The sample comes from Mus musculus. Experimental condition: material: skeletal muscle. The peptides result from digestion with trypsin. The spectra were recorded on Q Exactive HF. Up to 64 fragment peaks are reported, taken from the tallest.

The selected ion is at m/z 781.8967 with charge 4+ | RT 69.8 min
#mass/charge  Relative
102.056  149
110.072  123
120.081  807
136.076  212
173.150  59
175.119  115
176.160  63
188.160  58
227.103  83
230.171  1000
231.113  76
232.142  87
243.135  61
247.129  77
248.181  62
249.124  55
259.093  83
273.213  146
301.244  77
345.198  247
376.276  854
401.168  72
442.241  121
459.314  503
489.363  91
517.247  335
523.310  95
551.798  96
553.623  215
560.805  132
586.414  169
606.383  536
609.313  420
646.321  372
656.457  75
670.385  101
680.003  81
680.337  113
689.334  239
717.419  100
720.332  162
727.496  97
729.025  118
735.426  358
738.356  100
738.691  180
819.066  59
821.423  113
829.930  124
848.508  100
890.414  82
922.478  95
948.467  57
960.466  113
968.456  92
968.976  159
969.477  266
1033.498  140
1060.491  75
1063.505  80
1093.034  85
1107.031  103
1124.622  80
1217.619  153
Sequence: (+229.16)-DGDK(+229.16)NNDGRIDYDEFLEFM(+15.99)K(+229.16) [secure]
Elemental formula: C128[13C]12H213N30[15N]3O45S
Explained intensity: 75%
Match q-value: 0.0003
From protein: Troponin C, slow skeletal and cardiac muscles (Tnnc1, P19123)
Residues: 139-158
Species: Mus musculus
Neutral mass: 3123.558 Da
Residues whose order the peaks leave open: G2-D3, K4-N6, G8-D11, Y12-D13, L16-E17
Fragment assignments: y1 (376.276), y2 (523.310), y3 (670.385), b1 (345.198), b3 (517.247), b6++ (551.798), b7 (1217.619), b7++ (609.313), b11++ (829.930), b11+++ (553.623), b13++ (968.976), b13+++ (646.321), b14++ (1033.498), b14+++ (689.334), b15++ (1107.031), b15+++ (738.356), b17+++ (819.066), y2-CH4SO (459.314), y3-CH4SO (606.383), y4-CH4SO (735.426), y5-CH4SO (848.508), y7-CH4SO (1124.622), y15-NH3++ (1060.491), b11-NH3++ (821.423), b13-NH3++ (960.466), LE internal (243.135), DGRI internal (442.241), imm. E (102.056), imm. F (120.081), imm. Y (136.076), tag ion (230.171), b15+++ 13C (738.691), b13++ 13C (969.477)